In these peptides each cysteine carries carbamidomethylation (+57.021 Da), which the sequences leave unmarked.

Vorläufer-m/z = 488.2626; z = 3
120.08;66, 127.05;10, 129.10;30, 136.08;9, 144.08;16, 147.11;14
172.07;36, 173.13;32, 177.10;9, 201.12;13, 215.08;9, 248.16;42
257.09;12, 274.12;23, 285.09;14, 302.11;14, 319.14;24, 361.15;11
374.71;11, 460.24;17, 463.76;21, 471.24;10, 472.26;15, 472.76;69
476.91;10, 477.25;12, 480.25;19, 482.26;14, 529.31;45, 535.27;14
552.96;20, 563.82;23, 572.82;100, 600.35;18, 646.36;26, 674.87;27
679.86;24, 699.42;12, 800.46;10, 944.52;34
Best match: NGFSLGSTVKSHTK [confident]
Formula: C63H103N19O21 | Monoisotopic mass: 1461.7576 Da | Bonds covered: 11 of 13 | From protein: Guanylate-binding protein 2 (GBP2, P32456) | Location: 63-76 | Species: Homo sapiens | Neutral mass: 1461.766 Da
What each peak is: 147.11 y(1) | 248.16 y(2) | 472.26 y(4) | 600.35 y(5) | 699.42 y(6) | 800.46 y(7) | 944.52 y(9) | 472.76 y(9)²⁺ | 529.31 y(10)²⁺ | 572.82 y(11)²⁺ | 646.36 y(12)²⁺ | 674.87 y(13)²⁺ | 172.07 b(2) | 319.14 b(3) | 129.10 y(1)-H2O | 463.76 y(9)-H2O²⁺ | 563.82 y(11)-H2O²⁺ | 302.11 b(3)-NH3 | 144.08 a(2) | 482.26 precursor-H2O³⁺ | 173.13 int(SL-CO) | 201.12 int(SL) | 120.08 Imm-F

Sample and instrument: The sample is from Homo sapiens. The protease here was trypsin. For these spectra the fragmentation method was HCD.